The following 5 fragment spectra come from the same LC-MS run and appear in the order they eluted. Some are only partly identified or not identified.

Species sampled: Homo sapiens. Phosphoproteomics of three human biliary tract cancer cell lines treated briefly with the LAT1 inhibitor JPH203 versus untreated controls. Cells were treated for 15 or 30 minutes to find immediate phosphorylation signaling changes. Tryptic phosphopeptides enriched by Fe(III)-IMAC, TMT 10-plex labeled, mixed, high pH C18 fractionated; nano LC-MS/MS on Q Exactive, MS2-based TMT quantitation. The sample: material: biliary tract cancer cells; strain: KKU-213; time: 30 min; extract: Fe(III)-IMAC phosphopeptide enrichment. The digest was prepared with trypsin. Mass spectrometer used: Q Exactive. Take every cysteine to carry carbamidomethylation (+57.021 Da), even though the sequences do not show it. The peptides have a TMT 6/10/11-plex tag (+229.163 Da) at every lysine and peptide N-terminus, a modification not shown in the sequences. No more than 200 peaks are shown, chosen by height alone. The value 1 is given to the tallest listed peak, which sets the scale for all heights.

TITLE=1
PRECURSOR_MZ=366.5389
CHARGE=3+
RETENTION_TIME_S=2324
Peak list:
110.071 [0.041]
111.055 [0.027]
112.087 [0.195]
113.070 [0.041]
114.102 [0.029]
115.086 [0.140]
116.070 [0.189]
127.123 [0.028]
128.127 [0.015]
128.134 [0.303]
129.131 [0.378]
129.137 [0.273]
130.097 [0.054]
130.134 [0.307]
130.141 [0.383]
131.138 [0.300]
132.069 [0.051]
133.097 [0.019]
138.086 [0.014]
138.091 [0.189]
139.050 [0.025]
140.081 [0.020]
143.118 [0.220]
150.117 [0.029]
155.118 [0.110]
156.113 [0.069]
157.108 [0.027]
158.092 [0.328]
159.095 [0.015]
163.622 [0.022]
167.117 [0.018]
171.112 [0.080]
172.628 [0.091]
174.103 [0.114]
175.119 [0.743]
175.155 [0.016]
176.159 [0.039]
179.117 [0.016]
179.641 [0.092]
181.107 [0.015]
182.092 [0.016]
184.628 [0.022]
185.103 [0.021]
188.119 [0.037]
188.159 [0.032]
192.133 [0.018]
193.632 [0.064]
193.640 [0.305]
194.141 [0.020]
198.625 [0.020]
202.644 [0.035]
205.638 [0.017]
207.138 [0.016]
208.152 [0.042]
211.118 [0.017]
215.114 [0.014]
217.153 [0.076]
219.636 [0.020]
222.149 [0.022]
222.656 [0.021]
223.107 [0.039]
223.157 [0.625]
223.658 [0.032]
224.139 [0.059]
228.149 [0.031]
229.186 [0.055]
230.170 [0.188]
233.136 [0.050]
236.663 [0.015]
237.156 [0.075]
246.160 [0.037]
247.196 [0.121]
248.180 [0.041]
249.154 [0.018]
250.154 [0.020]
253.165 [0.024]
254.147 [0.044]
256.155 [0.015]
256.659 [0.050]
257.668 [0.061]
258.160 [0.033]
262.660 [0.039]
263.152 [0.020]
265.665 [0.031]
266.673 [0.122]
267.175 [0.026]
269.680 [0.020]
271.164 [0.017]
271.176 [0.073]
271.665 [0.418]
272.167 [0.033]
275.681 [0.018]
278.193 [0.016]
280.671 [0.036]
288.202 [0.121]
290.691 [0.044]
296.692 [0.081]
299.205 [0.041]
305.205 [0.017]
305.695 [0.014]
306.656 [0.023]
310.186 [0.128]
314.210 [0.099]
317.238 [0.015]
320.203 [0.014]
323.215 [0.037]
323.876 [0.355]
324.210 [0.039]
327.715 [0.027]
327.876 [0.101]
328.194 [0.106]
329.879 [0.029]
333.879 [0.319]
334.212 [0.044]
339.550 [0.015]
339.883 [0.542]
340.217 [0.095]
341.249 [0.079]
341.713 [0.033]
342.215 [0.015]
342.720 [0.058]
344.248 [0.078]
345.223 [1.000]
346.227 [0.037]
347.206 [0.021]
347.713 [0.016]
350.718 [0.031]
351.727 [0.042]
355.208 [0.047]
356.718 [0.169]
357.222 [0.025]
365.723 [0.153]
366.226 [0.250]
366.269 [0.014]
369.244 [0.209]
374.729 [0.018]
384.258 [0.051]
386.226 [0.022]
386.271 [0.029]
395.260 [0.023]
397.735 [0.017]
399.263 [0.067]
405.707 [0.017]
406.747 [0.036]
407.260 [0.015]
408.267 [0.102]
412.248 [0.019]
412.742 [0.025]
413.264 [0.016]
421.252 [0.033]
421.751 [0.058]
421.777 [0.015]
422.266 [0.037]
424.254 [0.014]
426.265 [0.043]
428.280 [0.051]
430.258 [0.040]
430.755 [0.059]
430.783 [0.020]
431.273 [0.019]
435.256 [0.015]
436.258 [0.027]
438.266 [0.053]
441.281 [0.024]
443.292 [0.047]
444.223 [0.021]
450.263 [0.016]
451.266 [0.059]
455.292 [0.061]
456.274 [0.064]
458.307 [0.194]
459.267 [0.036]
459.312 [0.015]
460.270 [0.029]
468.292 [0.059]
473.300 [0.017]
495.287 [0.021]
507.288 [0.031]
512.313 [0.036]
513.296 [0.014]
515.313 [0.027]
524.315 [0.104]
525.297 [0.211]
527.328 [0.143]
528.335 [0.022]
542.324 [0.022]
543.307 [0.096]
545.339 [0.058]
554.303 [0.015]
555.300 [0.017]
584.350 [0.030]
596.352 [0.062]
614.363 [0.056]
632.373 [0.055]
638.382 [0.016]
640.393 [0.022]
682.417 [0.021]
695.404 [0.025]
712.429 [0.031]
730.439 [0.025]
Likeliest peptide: RSS[Phospho]IGLR (prob. 60%) or RS[Phospho]SIGLR (prob. 40%)
The fragments leave the site open.
Measured neutral mass: 1096.595 Da
Identified fragments (best match): 112.087 [R-17 immonium]; 127.123 [tag reporter]; 128.127 [tag reporter]; 128.134 [tag reporter]; 129.131 [tag reporter]; 129.137 [tag reporter]; 130.134 [tag reporter]; 130.141 [tag reporter]; 131.138 [tag reporter]; 157.108 [y1-18]; 158.092 [y1-17]; 159.095 [y1-17 isotope]; 175.119 [y1]; 193.640 [b1^2]; 194.141 [b1^2 isotope]; 228.149 [b2-18^2]; 230.170 [whole tag]; 237.156 [b2^2]; 271.176 [y2-17]; 271.665 [b3-98^2]; 272.167 [b3-98^2 isotope]; 288.202 [y2]; 328.194 [y3-17]; 333.879 [precursor-98^3]; 334.212 [precursor-98^3 isotope]; 345.223 [y3]; 346.227 [y3 isotope]; 356.718 [b5-98^2]; 357.222 [b5-98^2 isotope]; 386.271 [b1]; 405.707 [b5^2]; 413.264 [b6-98^2]; 441.281 [y4-17]; 455.292 [b2-18]; 456.274 [b2-17]; 458.307 [y4]; 459.312 [y4 isotope]; 473.300 [b2]; 527.328 [y5-98]; 528.335 [y5-98 isotope]; 542.324 [b3-98]; 614.363 [y6-98]; 712.429 [b5-98]

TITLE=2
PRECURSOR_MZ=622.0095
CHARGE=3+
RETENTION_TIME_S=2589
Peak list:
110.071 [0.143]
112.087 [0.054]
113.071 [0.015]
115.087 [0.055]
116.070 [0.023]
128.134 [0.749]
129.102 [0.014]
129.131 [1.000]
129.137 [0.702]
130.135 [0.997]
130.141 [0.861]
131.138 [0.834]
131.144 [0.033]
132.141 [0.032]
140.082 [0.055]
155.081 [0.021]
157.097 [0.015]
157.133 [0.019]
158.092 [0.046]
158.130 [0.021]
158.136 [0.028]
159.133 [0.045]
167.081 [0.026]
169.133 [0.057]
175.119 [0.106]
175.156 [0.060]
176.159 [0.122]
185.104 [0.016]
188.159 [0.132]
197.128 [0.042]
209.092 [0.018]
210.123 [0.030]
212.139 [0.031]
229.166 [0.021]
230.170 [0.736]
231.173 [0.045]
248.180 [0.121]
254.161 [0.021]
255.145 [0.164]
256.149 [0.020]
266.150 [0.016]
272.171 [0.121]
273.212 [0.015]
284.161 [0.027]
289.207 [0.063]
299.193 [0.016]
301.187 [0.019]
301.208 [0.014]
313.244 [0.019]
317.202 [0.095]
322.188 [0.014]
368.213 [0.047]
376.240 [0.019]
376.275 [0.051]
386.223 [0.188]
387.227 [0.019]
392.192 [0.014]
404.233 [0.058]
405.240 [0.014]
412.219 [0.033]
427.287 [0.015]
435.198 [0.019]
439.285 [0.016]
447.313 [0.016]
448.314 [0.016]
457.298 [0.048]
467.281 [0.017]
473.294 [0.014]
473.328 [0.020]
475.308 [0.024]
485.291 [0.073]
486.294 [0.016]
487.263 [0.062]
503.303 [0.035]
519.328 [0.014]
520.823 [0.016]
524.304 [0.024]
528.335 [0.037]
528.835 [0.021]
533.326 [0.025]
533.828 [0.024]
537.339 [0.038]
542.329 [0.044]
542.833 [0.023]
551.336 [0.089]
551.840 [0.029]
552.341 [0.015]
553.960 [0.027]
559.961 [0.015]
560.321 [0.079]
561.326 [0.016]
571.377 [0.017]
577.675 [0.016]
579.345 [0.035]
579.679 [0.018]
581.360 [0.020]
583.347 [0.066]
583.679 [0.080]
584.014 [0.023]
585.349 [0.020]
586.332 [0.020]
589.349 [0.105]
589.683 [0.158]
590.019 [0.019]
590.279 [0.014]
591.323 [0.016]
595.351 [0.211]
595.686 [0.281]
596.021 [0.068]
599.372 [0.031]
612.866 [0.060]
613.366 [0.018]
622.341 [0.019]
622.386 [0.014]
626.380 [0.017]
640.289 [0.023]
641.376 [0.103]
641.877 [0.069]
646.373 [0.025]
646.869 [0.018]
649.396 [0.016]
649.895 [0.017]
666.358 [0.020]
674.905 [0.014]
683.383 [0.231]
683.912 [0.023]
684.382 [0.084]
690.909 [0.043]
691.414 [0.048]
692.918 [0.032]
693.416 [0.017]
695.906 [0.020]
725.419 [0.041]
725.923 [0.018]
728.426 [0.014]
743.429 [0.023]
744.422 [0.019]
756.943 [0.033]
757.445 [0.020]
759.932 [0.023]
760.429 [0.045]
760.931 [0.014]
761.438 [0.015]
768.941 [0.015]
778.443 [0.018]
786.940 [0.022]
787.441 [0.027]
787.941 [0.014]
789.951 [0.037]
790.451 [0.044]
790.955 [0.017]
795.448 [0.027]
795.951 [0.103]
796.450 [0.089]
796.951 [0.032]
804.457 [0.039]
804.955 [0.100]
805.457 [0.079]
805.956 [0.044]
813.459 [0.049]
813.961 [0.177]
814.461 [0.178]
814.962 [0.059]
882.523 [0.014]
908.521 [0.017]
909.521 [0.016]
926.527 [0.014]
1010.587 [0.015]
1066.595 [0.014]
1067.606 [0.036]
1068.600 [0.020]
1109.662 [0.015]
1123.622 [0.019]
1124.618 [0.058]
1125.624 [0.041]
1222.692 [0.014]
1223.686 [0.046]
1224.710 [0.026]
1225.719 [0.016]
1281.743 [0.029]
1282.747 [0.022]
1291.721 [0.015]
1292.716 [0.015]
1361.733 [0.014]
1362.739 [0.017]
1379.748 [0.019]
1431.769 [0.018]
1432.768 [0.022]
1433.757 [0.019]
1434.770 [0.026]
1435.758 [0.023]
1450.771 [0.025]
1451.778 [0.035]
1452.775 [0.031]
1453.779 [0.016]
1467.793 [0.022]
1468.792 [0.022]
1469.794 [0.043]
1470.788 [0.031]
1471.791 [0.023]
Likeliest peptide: SS[Phospho]VGPSKPVSQPR (prob. 95%)
Calculated monoisotopic mass: 1863.0021 Da
Matched intensity: 61%
Cleavages seen: 10 of 12
Measured neutral mass: 1863.007 Da
Residues whose order the peaks leave open: P5-S6, S10-Q11
Identified fragments: 112.087 [R-17 immonium]; 128.134 [tag reporter]; 129.131 [tag reporter]; 129.137 [tag reporter]; 130.135 [tag reporter]; 130.141 [tag reporter]; 131.138 [tag reporter]; 131.144 [tag reporter]; 132.141 [tag reporter isotope]; 158.092 [y1-17]; 175.119 [y1]; 230.170 [whole tag]; 231.173 [whole tag isotope]; 254.161 [y2-18]; 255.145 [y2-17]; 256.149 [y2-17 isotope]; 266.150 [int(PVS-18)]; 272.171 [y2]; 284.161 [int(PVS)]; 289.207 [a1]; 317.202 [b1]; 386.223 [b2-98]; 387.227 [b2-98 isotope]; 412.219 [int(PVSQ)]; 485.291 [b3-98]; 486.294 [b3-98 isotope]; 487.263 [y4]; 520.823 [y7^2]; 542.329 [b7-98^2]; 542.833 [b7-98^2 isotope]; 586.332 [y5]; 589.349 [precursor-98^3]; 589.683 [precursor-98^3 isotope]; 590.019 [precursor-98^3 2nd isotope]; 591.323 [b7^2]; 599.372 [int(GPSK)]; 612.866 [y9^2]; 613.366 [y9^2 isotope]; 640.289 [b4]; 641.376 [y10^2]; 641.877 [y10^2 isotope]; 666.358 [y6-17]; 683.383 [y6]; 683.912 [b10-98^2]; 684.382 [y6 isotope]; 690.909 [y11^2]; 691.414 [y11^2 isotope]; 725.419 [y12-98^2]; 725.923 [y12-98^2 isotope]; 1109.662 [y8-18]; 1281.743 [y10]; 1282.747 [y10 isotope]

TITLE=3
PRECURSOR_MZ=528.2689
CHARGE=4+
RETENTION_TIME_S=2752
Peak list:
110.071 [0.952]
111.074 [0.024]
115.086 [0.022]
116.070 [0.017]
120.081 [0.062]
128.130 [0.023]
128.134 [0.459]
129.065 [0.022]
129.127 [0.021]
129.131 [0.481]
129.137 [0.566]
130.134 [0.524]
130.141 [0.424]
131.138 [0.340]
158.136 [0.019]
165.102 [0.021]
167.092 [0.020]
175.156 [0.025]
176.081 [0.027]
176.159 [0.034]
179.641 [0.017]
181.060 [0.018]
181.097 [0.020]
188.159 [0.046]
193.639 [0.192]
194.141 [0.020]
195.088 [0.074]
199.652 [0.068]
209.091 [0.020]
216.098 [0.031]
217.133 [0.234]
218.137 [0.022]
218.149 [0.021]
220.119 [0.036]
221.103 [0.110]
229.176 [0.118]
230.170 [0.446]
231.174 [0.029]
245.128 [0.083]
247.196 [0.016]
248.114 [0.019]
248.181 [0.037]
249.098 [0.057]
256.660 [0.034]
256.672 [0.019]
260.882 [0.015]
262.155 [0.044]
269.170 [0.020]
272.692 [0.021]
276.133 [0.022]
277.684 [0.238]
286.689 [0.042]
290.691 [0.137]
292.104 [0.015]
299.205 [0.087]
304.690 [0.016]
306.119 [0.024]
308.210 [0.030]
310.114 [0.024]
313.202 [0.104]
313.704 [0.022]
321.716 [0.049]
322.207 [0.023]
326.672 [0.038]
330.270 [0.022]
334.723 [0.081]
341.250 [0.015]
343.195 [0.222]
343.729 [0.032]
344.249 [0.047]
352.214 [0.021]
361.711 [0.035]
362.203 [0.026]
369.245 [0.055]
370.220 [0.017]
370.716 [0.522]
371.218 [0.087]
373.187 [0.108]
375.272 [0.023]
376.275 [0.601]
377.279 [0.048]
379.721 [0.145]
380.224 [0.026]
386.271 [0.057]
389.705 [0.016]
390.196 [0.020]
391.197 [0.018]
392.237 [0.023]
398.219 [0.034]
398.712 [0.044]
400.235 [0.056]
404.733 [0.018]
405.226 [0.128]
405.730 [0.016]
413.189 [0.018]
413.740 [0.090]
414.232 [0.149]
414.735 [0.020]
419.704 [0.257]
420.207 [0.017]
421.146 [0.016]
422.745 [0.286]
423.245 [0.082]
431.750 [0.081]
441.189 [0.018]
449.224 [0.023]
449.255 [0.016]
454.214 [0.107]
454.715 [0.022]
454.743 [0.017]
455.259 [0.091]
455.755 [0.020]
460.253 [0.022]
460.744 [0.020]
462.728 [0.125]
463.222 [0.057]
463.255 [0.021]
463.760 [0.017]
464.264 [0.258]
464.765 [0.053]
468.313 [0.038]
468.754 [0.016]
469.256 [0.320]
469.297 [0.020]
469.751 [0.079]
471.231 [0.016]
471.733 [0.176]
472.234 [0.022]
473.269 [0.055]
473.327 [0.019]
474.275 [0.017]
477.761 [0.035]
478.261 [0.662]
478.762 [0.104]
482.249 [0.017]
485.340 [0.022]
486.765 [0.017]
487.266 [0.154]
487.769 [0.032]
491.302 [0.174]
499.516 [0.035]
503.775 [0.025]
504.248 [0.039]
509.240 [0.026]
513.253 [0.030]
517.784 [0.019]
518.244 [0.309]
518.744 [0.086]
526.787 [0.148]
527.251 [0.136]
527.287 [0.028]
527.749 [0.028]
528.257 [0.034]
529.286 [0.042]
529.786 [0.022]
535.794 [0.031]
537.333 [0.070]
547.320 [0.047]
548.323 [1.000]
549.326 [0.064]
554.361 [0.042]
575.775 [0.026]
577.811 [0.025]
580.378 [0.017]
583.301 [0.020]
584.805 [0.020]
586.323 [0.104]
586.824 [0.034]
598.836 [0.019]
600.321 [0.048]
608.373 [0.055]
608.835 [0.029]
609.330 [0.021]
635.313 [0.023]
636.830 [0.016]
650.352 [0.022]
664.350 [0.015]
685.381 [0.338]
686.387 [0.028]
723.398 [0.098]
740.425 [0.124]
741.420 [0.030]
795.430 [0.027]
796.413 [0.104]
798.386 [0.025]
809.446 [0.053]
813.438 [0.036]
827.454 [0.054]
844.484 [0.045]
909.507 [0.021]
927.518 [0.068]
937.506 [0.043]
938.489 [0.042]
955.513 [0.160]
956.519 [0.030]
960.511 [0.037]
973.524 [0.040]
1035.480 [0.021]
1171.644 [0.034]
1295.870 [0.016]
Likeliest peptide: RVS[Phospho]ADSQPFQHGDK (prob. 99%)
Calculated monoisotopic mass: 2109.0410 Da
Matched intensity: 65%
Cleavages seen: 11 of 13
Measured neutral mass: 2109.046 Da
Residues whose order the peaks leave open: A4-D5, Q7-P8
Identified fragments: 110.071 [H immonium]; 111.074 [H immonium isotope]; 120.081 [F immonium]; 128.130 [tag reporter]; 128.134 [tag reporter]; 129.127 [tag reporter]; 129.131 [tag reporter]; 129.137 [tag reporter]; 130.134 [tag reporter]; 130.141 [tag reporter]; 131.138 [tag reporter]; 167.092 [int(HG-28)]; 193.639 [b1^2]; 194.141 [b1^2 isotope]; 195.088 [int(HG)]; 216.098 [int(SQ)]; 217.133 [int(PF-28)]; 218.137 [int(PF-28) isotope]; 230.170 [whole tag]; 231.174 [whole tag isotope]; 245.128 [int(PF)]; 276.133 [int(FQ)]; 277.684 [b3-98^2]; 310.114 [int(HGD)]; 313.202 [b4-98^2]; 313.704 [b4-98^2 isotope]; 326.672 [b3^2]; 343.195 [y4^2]; 370.716 [b5-98^2]; 371.218 [b5-98^2 isotope]; 373.187 [int(QPF)]; 376.275 [y1]; 377.279 [y1 isotope]; 386.271 [b1]; 398.219 [y5-18^2]; 398.712 [y5-17^2]; 413.189 [int(FQH)]; 414.232 [b6-98^2]; 414.735 [b6-98^2 isotope]; 419.704 [b5^2]; 420.207 [b5^2 isotope]; 454.214 [b6-18^2]; 454.715 [b6-18^2 isotope]; 463.222 [b6^2]; 468.313 [b2-17]; 478.261 [b7-98^2]; 478.762 [b7-98^2 isotope]; 485.340 [b2]; 491.302 [y2]; 503.775 [precursor-98^4]; 518.244 [b7-18^2]; 518.744 [b7-18^2 isotope]; 548.323 [y3]; 549.326 [y3 isotope]; 554.361 [b3-98]; 575.775 [b8^2]; 584.805 [y8-17^2]; 600.321 [b9-98^2]; 635.313 [b3-17]; 636.830 [y9^2]; 664.350 [b10-98^2]; 685.381 [y4]; 686.387 [y4 isotope]; 740.425 [b5-98]; 795.430 [y5-18]; 796.413 [y5-17]; 813.438 [y5]; 827.454 [b6-98]; 955.513 [b7-98]; 956.519 [b7-98 isotope]; 960.511 [y6]; 1035.480 [b7-18]

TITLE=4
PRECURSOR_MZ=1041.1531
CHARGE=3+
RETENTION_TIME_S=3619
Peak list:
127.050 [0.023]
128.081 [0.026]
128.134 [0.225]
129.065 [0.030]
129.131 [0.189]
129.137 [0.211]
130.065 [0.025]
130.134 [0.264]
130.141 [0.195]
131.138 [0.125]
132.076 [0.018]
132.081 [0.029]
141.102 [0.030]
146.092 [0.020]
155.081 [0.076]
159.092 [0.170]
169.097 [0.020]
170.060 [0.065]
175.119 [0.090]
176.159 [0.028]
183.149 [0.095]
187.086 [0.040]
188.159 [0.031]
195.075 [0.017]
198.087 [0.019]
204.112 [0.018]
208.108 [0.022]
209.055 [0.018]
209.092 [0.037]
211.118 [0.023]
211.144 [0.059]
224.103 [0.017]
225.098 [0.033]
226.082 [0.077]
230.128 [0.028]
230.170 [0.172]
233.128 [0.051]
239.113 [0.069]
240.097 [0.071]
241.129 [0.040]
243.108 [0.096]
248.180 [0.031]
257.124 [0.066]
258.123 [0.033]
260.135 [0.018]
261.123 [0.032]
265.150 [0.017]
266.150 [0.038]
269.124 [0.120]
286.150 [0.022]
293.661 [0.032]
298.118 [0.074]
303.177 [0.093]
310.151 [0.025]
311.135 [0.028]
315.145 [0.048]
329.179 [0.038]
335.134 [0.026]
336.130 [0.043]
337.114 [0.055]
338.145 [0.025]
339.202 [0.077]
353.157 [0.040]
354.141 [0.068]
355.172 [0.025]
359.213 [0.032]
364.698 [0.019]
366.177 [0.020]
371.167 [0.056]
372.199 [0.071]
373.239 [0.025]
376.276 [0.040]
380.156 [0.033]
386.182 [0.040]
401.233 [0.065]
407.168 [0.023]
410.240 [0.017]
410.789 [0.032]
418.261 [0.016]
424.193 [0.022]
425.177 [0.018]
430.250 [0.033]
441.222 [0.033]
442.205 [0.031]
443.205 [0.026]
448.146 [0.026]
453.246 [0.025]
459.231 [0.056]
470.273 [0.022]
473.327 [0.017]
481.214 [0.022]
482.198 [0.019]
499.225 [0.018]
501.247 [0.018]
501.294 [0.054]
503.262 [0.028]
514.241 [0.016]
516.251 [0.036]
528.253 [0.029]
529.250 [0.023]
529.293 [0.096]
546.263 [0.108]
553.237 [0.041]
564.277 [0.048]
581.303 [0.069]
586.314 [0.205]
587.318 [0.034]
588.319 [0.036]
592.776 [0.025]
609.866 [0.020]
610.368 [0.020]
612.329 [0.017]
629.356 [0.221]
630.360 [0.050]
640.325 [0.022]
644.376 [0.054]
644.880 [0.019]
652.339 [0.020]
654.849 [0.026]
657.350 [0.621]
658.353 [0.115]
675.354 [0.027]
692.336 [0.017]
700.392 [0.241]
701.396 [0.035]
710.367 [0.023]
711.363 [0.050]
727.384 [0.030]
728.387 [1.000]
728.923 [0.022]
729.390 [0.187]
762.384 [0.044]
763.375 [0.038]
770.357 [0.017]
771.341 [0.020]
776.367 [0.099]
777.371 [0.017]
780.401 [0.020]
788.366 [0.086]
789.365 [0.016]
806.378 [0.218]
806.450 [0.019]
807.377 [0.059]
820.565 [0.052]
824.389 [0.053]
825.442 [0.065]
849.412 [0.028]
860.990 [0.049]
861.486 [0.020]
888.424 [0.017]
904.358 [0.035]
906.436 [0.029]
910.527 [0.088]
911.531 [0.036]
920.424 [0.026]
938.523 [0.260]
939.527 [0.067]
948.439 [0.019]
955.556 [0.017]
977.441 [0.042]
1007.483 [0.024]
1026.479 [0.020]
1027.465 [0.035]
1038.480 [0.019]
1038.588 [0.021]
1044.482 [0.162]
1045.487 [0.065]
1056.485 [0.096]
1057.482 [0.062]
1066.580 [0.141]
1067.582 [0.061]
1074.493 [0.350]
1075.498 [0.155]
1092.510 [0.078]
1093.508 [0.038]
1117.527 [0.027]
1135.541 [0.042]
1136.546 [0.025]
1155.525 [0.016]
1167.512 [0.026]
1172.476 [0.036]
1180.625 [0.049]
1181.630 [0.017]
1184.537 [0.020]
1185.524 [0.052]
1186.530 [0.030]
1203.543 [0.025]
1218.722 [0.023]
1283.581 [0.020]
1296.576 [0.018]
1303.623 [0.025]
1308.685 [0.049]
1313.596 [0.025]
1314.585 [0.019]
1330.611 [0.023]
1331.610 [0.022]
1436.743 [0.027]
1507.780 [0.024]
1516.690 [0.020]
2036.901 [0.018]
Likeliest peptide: GNQGAAPIQNQQAWQQPGNPYSSS[Phospho]QR (prob. 90%) or GNQGAAPIQNQQAWQQPGNPYSS[Phospho]SQR (prob. 5%)
The fragments leave the site open.
Calculated monoisotopic mass: 3120.4366 Da
Matched intensity: 67%
Cleavages seen: 16 of 25
Measured neutral mass: 3120.437 Da
Residues whose order the peaks leave open: G1-N2, W14-Q16, P17-N19, P20-S24
Identified fragments (best match): 128.134 [tag reporter]; 129.065 [int(GA)]; 129.131 [tag reporter]; 129.137 [tag reporter]; 130.134 [tag reporter]; 130.141 [tag reporter]; 131.138 [tag reporter]; 141.102 [int(AP-28)]; 155.081 [int(PG)]; 159.092 [W immonium]; 169.097 [int(AP)]; 175.119 [y1]; 183.149 [int(PI-28)]; 211.144 [int(PI)]; 230.128 [int(AW-28)]; 230.170 [whole tag]; 233.128 [int(PY-28)]; 243.108 [int(NQ)]; 257.124 [int(QQ)]; 258.123 [int(AW)]; 261.123 [int(PY)]; 269.124 [int(PGN)]; 286.150 [y2-17]; 303.177 [y2]; 315.145 [int(WQ)]; 339.202 [int(PIQ)]; 366.177 [int(PGNP)]; 371.167 [int(QNQ)]; 372.199 [y3-98]; 373.239 [a2]; 386.182 [int(QAW)]; 401.233 [b2]; 410.240 [int(APIQ)]; 442.205 [int(NQQA)]; 443.205 [int(WQQ)]; 453.246 [int(PIQN)]; 459.231 [y4-98]; 499.225 [int(QNQQ)]; 501.294 [a3]; 514.241 [int(QQAW)]; 529.293 [b3]; 546.263 [y5-98]; 581.303 [int(PIQNQ)]; 586.314 [b4]; 587.318 [b4 isotope]; 629.356 [a5]; 630.360 [a5 isotope]; 640.325 [b5-17]; 657.350 [b5]; 658.353 [b5 isotope]; 700.392 [a6]; 701.396 [a6 isotope]; 711.363 [b6-17]; 728.387 [b6]; 729.390 [b6 isotope]; 806.378 [y7-98]; 807.377 [y7-98 isotope]; 825.442 [b7]; 904.358 [y7]; 910.527 [a8]; 911.531 [a8 isotope]; 920.424 [y8-98]; 938.523 [b8]; 939.527 [b8 isotope]; 977.441 [y9-98]; 1038.588 [a9]; 1066.580 [b9]; 1067.582 [b9 isotope]; 1074.493 [y10-98]; 1075.498 [y10-98 isotope]; 1172.476 [y10]; 1180.625 [b10]; 1181.630 [b10 isotope]; 1308.685 [b11]; 1330.611 [y12-98]; 1331.610 [y12-98 isotope]; 1436.743 [b12]; 1507.780 [b13]; 1516.690 [y13-98]

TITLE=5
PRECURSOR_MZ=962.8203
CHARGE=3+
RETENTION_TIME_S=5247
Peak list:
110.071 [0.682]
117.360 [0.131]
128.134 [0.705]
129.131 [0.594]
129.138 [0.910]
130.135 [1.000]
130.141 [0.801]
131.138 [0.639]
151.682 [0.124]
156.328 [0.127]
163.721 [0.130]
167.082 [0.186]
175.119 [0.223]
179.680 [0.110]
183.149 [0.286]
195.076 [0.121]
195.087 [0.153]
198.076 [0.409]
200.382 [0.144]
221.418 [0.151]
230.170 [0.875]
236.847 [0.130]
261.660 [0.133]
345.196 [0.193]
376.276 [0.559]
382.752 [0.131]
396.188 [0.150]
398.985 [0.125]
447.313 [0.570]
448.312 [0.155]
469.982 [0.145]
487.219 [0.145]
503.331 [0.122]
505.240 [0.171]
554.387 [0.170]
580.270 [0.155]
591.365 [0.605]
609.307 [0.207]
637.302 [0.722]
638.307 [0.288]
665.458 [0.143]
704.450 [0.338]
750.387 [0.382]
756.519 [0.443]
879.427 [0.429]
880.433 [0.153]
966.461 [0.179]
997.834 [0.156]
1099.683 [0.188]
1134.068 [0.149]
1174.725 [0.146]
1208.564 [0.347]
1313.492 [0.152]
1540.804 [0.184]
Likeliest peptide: DYEIESQNPLAS[Phospho]PTNTLLGSAK (prob. 55%) or DYEIESQNPLASPTNT[Phospho]LLGSAK (prob. 20%) or DYEIESQNPLASPT[Phospho]NTLLGSAK (prob. 10%)
The fragments leave the site open.
Measured neutral mass: 2885.439 Da
Identified fragments (best match): 128.134 [tag reporter]; 129.131 [tag reporter]; 129.138 [tag reporter]; 130.135 [tag reporter]; 130.141 [tag reporter]; 131.138 [tag reporter]; 230.170 [whole tag]; 345.196 [b1]; 376.276 [y1]; 447.313 [y2]; 448.312 [y2 isotope]; 591.365 [y4]; 609.307 [a3]; 637.302 [b3]; 638.307 [b3 isotope]; 704.450 [y5]; 750.387 [b4]; 879.427 [b5]; 880.433 [b5 isotope]; 966.461 [b6]; 1208.564 [b8]